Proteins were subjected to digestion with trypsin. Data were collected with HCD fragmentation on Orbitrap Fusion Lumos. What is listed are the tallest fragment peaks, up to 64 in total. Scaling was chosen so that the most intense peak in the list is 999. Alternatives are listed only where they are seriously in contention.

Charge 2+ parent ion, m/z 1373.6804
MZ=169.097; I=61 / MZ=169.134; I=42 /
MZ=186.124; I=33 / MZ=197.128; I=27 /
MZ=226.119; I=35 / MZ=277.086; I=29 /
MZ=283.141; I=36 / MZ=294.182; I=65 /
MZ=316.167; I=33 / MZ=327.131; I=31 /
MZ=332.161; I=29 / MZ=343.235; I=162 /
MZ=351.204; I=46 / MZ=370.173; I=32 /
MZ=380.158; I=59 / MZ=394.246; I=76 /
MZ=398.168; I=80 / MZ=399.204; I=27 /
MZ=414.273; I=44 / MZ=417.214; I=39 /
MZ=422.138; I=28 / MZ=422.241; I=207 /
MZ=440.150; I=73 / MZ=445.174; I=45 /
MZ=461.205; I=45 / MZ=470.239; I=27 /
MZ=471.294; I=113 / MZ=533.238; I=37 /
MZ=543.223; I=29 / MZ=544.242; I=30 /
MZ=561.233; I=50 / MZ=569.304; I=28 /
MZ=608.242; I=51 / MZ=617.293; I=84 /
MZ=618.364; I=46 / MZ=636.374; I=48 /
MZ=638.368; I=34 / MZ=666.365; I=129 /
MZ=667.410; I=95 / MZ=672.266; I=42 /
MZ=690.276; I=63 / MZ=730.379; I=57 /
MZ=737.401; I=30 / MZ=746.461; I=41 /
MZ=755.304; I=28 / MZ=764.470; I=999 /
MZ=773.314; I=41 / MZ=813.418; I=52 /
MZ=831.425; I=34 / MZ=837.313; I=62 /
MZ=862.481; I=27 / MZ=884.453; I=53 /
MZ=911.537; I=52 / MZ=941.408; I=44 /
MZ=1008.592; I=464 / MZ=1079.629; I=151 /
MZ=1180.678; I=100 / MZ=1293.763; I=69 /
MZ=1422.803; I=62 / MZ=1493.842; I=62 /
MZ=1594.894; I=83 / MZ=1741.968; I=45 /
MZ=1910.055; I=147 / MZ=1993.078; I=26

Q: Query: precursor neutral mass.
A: First m/z − 1.00728, then × 2: 2745.346 Da.

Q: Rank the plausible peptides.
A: N(+0.98)GGPAYEM(+15.99)PAFTAELTAPFPPVGAPVK
Certainty: 98%
Runners-up: none

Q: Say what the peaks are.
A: y8 = 764.470 | y10 = 1008.592 | internal PPVGA = 422.241 | y3 = 343.235 | y11 = 1079.629 | y19 = 1910.055 | y5 = 471.294 | y12 = 1180.678 | internal PAFTAE = 617.293 | y16 = 1594.894 | b5 = 398.168 | internal YEM(+15.99) = 440.150 | y13 = 1293.763 | internal PPV = 294.182 | b7 = 690.276 | y14 = 1422.803 | y15 = 1493.842 | b8 = 837.313 | internal PA = 169.097 | b5-H2O = 380.158 | y9 = 911.537 | internal PAYEM(+15.99) = 608.242 | b6 = 561.233 | internal PPVG = 351.204 | internal EM(+15.99)PA = 445.174 | internal PAYE = 461.205 | y17 = 1741.968 | b10-CH4SO = 941.408 | y4 = 414.273 | b7-H2O = 672.266 | internal PV-CO = 169.134 | b8-CH4SO = 773.314 | internal PAFT = 417.214 | a6 = 533.238 | internal GGPA = 283.141 | internal GPA = 226.119 | internal PAF = 316.167 | a5 = 370.173 | b4 = 327.131 | internal PAY = 332.161 | internal EM(+15.99) = 277.086 | b6-H2O = 543.223 | internal YEM(+15.99)-H2O = 422.138 | internal PV = 197.128 | y17-H2O++ = 862.481 | y20-CH4SO = 1993.078

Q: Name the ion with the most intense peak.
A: At m/z 764.470 the ion is y8, which denotes the last 8 residues (PPVGAPVK), charge 1+.

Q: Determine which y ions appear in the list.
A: y3, y4, y5, y8, y9, y10, y11, y12, y13, y14, y15, y16, y17 and y19.

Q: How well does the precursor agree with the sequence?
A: m/z (calc) = 1373.6753; error = +3.7 ppm.